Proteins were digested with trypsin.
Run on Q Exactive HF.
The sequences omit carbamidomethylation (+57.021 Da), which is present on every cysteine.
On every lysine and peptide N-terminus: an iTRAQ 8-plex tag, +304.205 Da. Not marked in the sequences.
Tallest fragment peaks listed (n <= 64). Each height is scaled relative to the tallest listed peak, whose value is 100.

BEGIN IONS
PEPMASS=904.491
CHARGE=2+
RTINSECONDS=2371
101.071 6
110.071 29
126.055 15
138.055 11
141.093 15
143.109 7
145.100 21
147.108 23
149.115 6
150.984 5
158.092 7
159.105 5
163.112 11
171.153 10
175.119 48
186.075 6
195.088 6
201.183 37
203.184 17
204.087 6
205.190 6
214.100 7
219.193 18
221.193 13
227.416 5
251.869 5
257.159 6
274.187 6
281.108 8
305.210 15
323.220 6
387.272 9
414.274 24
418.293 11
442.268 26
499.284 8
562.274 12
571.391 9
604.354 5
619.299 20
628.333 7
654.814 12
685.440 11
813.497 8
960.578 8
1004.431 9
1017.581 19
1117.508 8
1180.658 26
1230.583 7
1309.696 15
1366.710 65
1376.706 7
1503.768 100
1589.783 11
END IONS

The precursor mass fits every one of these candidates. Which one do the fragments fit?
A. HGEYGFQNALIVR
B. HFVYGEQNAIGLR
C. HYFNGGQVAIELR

Selected: A, HGEYGFQNALIVR.

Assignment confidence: 99%
Marked peaks: 101.071 Q immonium | 110.071 H immonium | 158.092 y(1)-NH3+ | 175.119 y(1)+ | 257.159 y(2)-NH3+ | 274.187 y(2)+ | 305.210 whole tag | 387.272 y(3)+ | 414.274 a(1)+ | 442.268 b(1)+ | 499.284 b(2)+ | 562.274 b(7)++ | 571.391 y(5)+ | 619.299 b(8)++ | 628.333 b(3)+ | 654.814 b(9)++ | 685.440 y(6)+ | 813.497 y(7)+ | 960.578 y(8)+ | 1017.581 y(9)+ | 1180.658 y(10)+ | 1309.696 y(11)+ | 1366.710 y(12)+